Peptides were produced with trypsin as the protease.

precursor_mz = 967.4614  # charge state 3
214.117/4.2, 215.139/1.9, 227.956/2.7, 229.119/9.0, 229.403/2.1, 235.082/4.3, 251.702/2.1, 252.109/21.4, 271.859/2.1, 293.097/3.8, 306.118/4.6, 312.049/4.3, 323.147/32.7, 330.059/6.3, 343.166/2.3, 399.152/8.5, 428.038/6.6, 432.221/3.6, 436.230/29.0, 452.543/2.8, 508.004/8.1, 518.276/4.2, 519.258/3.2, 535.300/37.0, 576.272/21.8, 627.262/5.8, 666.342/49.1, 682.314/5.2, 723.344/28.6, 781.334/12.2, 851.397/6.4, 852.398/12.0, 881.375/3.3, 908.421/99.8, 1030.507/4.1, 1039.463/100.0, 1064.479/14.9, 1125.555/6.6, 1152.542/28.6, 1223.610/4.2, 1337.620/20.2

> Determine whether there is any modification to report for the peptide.
No modifications to list.

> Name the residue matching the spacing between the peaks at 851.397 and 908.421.
Here the gap is 57.024, a match for glycine (G) with its residue mass of 57.021.

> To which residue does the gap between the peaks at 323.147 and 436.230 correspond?
They sit 113.083 apart, and that matches leucine or isoleucine (L/I) (residue mass 113.084).

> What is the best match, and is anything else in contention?
NHAIVMPDADLDATVNAIMGGAFGSAGER
Assignment confidence: 99%

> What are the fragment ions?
{"internal VN": 214.117, "internal DL": 229.119, "b2-NH3": 235.082, "b2": 252.109, "b3-NH3": 306.118, "b3": 323.147, "internal PDAD": 399.152, "y4": 432.221, "b4": 436.230, "b5-NH3": 518.276, "y5": 519.258, "b5": 535.300, "y6": 576.272, "internal PDADLD": 627.262, "b6": 666.342, "b13^2": 682.314, "y7": 723.344, "y9": 851.397, "y10": 908.421, "y11": 1039.463, "b10": 1064.479, "y12": 1152.542, "y14": 1337.620}

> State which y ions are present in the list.
y4, y5, y6, y7, y9, y10, y11, y12 and y14.

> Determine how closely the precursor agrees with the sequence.
Theoretical m/z 967.4604; mass error +1.1 ppm.

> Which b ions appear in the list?
b2, b3, b4, b5, b6, b10 and b13.

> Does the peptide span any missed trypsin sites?
No.